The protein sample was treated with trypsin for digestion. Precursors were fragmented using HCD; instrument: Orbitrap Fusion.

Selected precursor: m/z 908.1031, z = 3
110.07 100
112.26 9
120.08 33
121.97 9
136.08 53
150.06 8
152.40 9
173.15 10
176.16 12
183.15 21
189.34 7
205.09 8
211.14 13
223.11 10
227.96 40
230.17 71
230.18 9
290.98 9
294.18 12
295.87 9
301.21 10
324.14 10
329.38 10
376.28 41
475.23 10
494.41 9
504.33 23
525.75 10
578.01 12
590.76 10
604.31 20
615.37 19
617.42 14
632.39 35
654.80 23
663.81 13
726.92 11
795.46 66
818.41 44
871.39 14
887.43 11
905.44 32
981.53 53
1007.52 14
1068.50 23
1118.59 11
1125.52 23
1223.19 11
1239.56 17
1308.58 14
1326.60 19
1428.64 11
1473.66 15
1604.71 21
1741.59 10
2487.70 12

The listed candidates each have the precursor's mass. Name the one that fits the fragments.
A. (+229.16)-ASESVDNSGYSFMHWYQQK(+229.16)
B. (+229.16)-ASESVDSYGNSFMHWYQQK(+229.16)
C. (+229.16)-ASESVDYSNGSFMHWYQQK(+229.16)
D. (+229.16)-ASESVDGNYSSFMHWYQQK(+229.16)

Answer B: (+229.16)-ASESVDSYGNSFMHWYQQK(+229.16).

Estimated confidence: confident
Identified fragments:
110.07: Imm-H
120.08: Imm-F
136.08: Imm-Y
230.17: tag ion
301.21: b1
324.14: HW internal
376.28: y1
504.33: y2
604.31: b4
615.37: y3-17
632.39: y3
795.46: y4
818.41: b6
871.39: b14^2+
887.43: b7-18
905.44: b7
981.53: y5
1068.50: b8
1118.59: y6
1125.52: b9
1239.56: b10
1326.60: b11
1473.66: b12
1604.71: b13